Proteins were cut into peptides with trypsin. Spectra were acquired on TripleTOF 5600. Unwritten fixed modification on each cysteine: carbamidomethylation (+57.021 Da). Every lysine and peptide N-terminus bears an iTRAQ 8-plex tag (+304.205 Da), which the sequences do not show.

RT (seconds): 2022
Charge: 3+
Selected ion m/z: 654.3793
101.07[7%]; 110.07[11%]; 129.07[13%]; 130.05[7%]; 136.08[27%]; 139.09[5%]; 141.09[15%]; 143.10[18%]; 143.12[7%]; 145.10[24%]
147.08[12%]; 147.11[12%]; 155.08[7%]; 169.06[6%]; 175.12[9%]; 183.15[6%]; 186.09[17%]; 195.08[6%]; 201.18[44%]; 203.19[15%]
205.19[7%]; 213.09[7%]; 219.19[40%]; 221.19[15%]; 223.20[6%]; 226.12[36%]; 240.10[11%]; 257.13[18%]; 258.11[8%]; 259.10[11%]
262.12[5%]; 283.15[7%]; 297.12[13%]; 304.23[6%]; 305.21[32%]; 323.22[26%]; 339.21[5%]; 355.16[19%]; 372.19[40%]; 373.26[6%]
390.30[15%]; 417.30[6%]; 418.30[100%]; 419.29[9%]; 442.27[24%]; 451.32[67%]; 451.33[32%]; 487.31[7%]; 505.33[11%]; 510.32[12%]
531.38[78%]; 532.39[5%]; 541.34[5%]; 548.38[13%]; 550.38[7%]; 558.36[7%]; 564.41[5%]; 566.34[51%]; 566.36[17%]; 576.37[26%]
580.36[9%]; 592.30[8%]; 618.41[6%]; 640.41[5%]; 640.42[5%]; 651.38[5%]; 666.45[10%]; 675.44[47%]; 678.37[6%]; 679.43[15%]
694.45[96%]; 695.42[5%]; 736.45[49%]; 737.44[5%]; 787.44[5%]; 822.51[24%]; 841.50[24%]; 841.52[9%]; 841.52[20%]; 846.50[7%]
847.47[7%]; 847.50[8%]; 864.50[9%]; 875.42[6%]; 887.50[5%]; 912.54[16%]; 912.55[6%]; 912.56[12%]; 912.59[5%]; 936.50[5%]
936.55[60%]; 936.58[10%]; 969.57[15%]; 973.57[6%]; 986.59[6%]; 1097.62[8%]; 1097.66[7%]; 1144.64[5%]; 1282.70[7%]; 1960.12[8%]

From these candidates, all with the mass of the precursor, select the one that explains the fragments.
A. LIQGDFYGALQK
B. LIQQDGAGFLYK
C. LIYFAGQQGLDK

(C)

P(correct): 99%
What each peak is: 101.07 (imm Q); 136.08 (imm Y); 305.21 (whole tag); 390.30 (a1); 418.30 (b1); 451.32 (y1); 531.38 (b2); 566.34 (y2); 666.45 (a3); 679.43 (y3); 694.45 (b3); 736.45 (y4); 841.52 (b4); 846.50 (y5-H2O); 847.47 (y5-NH3); 864.50 (y5); 912.55 (b5); 969.57 (b6); 1097.62 (b7); 1282.70 (b9)
Another precursor seems to contribute: LSAVFNPQQ, charge 2, m/z 654.37; its peaks: 147.08 (y1); 372.19 (y3); 505.33 (b2); 576.37 (b3); 675.44 (b4); 936.55 (b6)